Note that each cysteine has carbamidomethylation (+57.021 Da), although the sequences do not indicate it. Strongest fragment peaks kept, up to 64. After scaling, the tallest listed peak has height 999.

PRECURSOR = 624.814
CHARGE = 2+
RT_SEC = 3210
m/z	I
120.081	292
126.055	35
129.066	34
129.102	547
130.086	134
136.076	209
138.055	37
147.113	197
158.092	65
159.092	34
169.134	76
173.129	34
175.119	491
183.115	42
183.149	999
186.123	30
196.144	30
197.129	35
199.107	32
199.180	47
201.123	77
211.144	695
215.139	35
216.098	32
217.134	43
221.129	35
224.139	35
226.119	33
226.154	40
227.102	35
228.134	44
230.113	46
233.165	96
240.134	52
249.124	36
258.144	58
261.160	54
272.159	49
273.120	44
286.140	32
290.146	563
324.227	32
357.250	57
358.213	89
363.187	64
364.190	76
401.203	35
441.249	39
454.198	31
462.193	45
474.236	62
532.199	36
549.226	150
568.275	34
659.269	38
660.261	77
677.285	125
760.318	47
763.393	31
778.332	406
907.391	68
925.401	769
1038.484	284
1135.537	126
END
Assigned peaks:
m/z 183.149: a2
m/z 925.401: y8
m/z 211.144: b2
m/z 290.146: y2
m/z 175.119: y1
m/z 778.332: y7
m/z 120.081: F immonium
m/z 1038.484: y9
m/z 549.226: y5
m/z 1135.537: y10
m/z 677.285: y6
m/z 233.165: IF-CO internal
m/z 358.213: PIF internal
m/z 660.261: y6-NH3
m/z 907.391: y8-H2O
m/z 158.092: y1-NH3
m/z 261.160: IF internal
m/z 760.318: y7-H2O
m/z 230.113: TQ internal
m/z 462.193: y4
m/z 273.120: y2-NH3
m/z 659.269: y6-H2O
m/z 532.199: y5-NH3
m/z 249.124: FT internal
m/z 221.129: FT-CO internal
m/z 568.275: y10++
m/z 216.098: QS internal
m/z 324.227: b3
m/z 454.198: y8-H2O++
Rank 1: IPIFTQSGDDR 0.99
Modified residues: none | Explained intensity: 70% | Bonds covered: 9 of 10 | Source protein: methylaspartate ammonia-lyase (TDE_2235, Q73KI3) | Position in protein: 167-177 | Protein's organism: Treponema denticola | Observed mass: 1247.613 Da

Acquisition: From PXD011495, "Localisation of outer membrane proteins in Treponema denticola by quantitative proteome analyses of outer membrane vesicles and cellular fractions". The sample was sourced from Treponema denticola ATCC 35405. The sample: strain: ATCC 35405. The protease here was trypsin. Spectra were acquired on Q Exactive.